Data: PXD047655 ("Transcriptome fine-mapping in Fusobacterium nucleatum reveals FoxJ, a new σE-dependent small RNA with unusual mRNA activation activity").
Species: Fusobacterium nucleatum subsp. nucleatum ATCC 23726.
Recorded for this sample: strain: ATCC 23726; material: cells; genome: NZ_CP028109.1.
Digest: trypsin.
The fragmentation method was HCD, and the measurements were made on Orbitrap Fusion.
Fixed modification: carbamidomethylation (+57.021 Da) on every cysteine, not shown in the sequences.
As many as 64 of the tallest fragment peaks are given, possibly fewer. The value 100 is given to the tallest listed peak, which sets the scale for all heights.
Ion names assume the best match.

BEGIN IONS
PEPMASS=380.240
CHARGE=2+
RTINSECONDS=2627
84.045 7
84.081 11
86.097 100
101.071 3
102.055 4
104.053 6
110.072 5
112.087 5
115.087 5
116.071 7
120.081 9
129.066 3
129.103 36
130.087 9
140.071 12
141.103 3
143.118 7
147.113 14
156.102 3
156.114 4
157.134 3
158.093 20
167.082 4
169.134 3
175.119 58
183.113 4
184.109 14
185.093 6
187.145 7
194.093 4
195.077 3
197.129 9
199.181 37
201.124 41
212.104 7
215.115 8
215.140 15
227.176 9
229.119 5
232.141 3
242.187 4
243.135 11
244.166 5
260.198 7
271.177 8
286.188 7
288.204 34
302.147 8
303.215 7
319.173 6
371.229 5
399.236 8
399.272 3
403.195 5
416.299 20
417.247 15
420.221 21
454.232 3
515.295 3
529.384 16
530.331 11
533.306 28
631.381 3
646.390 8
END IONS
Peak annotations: immonium L/I at 86.097 | immonium R-NH3 at 112.087 | y1-NH3 at 158.093 | y1 at 175.119 | int(IT-CO) at 187.145 | int(IT-H2O) at 197.129 | a2 at 199.181 | y2-NH3 at 215.115 | int(IT) at 215.140 | b2 at 227.176 | y2 at 232.141 | y3-NH3 at 302.147 | y3 at 319.173 | y4-NH3 at 403.195 | y4 at 420.221 | y5-H2O at 515.295 | y5 at 533.306 | y6 at 646.390
Likeliest peptide: ILITSGR, probability 70%; or LLITSGR, probability 25%
The sequence fits with Ile and with Leu.
Precursor neutral mass: 758.465 Da